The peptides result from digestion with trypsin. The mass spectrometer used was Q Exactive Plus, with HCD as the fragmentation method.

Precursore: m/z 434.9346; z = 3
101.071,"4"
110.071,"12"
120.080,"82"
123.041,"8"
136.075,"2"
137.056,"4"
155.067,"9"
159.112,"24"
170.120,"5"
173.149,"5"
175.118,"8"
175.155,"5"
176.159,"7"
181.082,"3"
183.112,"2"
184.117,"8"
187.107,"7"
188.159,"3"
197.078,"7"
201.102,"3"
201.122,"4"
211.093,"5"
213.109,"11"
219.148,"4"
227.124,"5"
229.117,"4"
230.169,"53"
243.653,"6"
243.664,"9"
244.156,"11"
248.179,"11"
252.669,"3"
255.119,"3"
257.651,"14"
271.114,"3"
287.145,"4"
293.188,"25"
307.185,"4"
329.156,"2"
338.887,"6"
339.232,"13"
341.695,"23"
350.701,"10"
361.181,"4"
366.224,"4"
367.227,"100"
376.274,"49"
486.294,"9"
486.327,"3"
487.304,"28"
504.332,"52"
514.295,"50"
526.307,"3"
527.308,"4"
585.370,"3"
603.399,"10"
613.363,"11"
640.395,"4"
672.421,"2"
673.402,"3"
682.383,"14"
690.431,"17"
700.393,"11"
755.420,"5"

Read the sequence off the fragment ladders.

The 3+ precursor ion, m/z 434.9346, has neutral mass 1301.782 Da.

Stepping through the y ions from the C-terminus, beginning from water plus a proton (19.018):
y1 376.274: +357.256 = K(+229.16)
y2 504.332: +128.058 = Q
y3 603.399: +99.067 = V
y4 690.431: +87.032 = S
Gap between the last y ion and the whole peptide (MH+): 612.36 = an unresolved gap

b series, N-terminal end first, starting from the mass of a proton (1.007):
b1 367.227: +366.220 = H with the terminal +229.16
b2 514.295: +147.068 = F
b3 613.363: +99.068 = V
b4 700.393: +87.030 = S
MH+ minus water minus the last b ion: 584.39 = an unresolved gap

The matched peptide reads [+229.1629]-HFVSVQK[+229.1629] and has a calculated mass of 1301.786 Da.

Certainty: 0.99
Peaks accounted for: 367.227 is b1, 120.080 is imm. F, 230.169 is whole tag, 504.332 is y2, 514.295 is b2, 376.274 is y1, 487.304 is y2-NH3, 159.112 is int VS-CO, 341.695 is b4-H2O²⁺, 690.431 is y4, 257.651 is b2²⁺, 682.383 is b4-H2O, 339.232 is a1, 110.071 is imm. H, 613.363 is b3, 244.156 is y2-NH3²⁺, 700.393 is b4, 603.399 is y3, 350.701 is b4²⁺, 184.117 is b1²⁺, 187.107 is int VS, 101.071 is imm. Q, 307.185 is b3²⁺, 673.402 is y4-NH3, 252.669 is y2²⁺, 585.370 is a3, 672.421 is y4-H2O